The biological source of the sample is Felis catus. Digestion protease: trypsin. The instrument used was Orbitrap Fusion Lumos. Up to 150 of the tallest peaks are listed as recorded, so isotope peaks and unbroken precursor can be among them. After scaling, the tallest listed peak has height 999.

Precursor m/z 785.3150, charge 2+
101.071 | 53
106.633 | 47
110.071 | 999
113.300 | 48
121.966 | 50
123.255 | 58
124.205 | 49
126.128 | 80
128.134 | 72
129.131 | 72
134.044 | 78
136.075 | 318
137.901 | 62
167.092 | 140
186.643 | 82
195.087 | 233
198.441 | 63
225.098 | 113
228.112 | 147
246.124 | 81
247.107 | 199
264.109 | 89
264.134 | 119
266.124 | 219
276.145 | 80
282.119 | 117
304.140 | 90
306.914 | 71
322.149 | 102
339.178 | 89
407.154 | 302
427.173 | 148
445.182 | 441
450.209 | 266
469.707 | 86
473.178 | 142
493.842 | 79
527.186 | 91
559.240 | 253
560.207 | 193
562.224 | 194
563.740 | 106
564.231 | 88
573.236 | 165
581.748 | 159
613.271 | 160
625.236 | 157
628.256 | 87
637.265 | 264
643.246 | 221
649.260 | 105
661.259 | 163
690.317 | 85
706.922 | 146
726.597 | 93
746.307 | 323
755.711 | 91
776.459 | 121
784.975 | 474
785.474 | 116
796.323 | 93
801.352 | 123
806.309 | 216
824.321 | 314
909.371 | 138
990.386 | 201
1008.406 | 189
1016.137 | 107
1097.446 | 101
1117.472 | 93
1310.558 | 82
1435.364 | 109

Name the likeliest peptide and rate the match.
YDGHSTYPSHQYD (0.99)

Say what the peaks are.
101.071 imm Q; 110.071 imm H; 126.128 reporter; 128.134 reporter; 129.131 reporter; 134.044 y1; 136.075 imm Y; 167.092 GH-CO internal; 195.087 GH internal; 225.098 HS internal; 264.109 GHS-H2O internal; 266.124 HQ internal; 282.119 GHS internal; 304.140 PSH-H2O internal; 322.149 PSH internal; 407.154 y3-H2O; 445.182 a4; 450.209 PSHQ internal; 473.178 b4; 560.207 b5; 562.224 y4; 564.231 b10-H2O++; 573.236 b10++; 613.271 PSHQY internal; 628.256 b11-H2O++; 637.265 b11++; 643.246 b6-H2O; 649.260 y5; 661.259 b6; 746.307 y6; 796.323 a7; 806.309 b7-H2O; 824.321 b7; 909.371 y7; 990.386 b9-H2O; 1008.406 b9; 1097.446 y9

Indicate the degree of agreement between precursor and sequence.
The theoretical m/z is 785.3157, which gives an error of -0.9 ppm.